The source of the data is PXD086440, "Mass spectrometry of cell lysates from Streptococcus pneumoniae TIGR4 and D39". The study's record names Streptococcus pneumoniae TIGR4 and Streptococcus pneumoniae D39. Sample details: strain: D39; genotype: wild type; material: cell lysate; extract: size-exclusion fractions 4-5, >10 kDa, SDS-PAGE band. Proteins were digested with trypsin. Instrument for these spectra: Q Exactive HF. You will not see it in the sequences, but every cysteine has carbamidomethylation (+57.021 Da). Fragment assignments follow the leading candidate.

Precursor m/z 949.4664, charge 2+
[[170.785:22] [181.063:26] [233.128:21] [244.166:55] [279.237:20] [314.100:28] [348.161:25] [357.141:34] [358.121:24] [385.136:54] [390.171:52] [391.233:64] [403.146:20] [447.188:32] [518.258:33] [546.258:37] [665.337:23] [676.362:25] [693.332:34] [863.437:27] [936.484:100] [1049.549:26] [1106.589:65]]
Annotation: y2+ at 244.166, b3-H2O+ at 314.100, b4-H2O+ at 385.136, y3+ at 391.233, b4+ at 403.146, internal PYEG at 447.188, internal PYEGV at 546.258, y6+ at 676.362, y8+ at 936.484, y10+ at 1106.589
Best candidate: ESDAEFLGIPYEGVFPK (very likely)
Mods: none
Chemical formula: C89H128N18O28
Error: +1.9 ppm
Bond coverage: 6 of 16
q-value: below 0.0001
Taxon: Streptococcus pneumoniae
Observed mass: 1896.918 Da
Order not fixed by the main ion series: E1-A4, E5-L7, G8-I9, P10-Y11, E12-V14, P16-K17